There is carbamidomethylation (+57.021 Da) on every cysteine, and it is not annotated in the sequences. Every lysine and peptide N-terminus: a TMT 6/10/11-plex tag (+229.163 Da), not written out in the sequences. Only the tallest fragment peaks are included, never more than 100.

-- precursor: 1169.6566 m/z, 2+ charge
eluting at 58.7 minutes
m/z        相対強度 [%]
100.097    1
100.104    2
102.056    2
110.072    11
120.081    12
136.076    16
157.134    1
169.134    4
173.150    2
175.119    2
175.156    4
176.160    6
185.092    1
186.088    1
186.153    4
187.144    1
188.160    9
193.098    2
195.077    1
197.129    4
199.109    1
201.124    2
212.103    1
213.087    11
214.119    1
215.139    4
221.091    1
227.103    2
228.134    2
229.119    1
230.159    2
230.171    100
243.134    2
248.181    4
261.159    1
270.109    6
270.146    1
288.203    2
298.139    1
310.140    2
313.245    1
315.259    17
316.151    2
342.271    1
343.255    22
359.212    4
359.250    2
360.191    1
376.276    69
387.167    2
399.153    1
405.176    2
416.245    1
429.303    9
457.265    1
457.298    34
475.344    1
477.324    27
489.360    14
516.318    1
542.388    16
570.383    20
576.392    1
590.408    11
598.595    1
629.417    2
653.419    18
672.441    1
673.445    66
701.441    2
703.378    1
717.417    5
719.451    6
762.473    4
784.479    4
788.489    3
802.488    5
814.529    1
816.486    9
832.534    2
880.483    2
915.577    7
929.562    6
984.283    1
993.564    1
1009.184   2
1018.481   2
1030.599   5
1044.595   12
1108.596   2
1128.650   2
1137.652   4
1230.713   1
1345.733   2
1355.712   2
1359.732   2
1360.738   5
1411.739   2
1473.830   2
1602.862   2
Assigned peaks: 376.276 [y_1], 477.324 [y_2], 576.392 [y_3], 673.445 [y_4], 802.488 [y_5], 915.577 [y_6], 1030.599 [y_7], 1230.713 [y_9], 1345.733 [y_10], 343.255 [b_1], 457.298 [b_2], 570.383 [b_3], 717.417 [b_4], 880.483 [b_5], 993.564 [b_6], 1108.596 [b_7], 359.250 [y_1-NH3], 784.479 [y_5-H2O], 653.419 [b_4-CH4SO], 816.486 [b_5-CH4SO], 929.562 [b_6-CH4SO], 1044.595 [b_7-CH4SO], 1359.732 [b_10-CH4SO], 315.259 [a_1], 429.303 [a_2], 542.388 [a_3], 1137.652 [p-CH4SO(2+)], 169.134 [int PV-CO], 197.129 [int PV], 199.109 [int EP-CO], 201.124 [int SI], 215.139 [int LE-CO], 227.103 [int EP], 228.134 [int NL], 229.119 [int ID], 243.134 [int LE], 298.139 [int IDS-H2O], 316.151 [int IDS], 102.056 [E immonium], 136.076 [Y immonium], 230.171 [intact tag]
Sequences that fit:
#1 LNLM(+15.99)YIDSIDLEPVTK	0.99
PTMs: oxidation on M4
Monoisotopic mass: 2337.2907 Da
Cleavages seen: 14 of 15
Organism: Mus musculus
Neutral mass: 2337.299 Da
Order taken from the database: S8-I9

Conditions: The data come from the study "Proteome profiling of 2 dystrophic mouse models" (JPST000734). The analysed material came from Mus musculus. Enzyme: trypsin. Tandem mass spectra were obtained on Q Exactive by means of HCD fragmentation.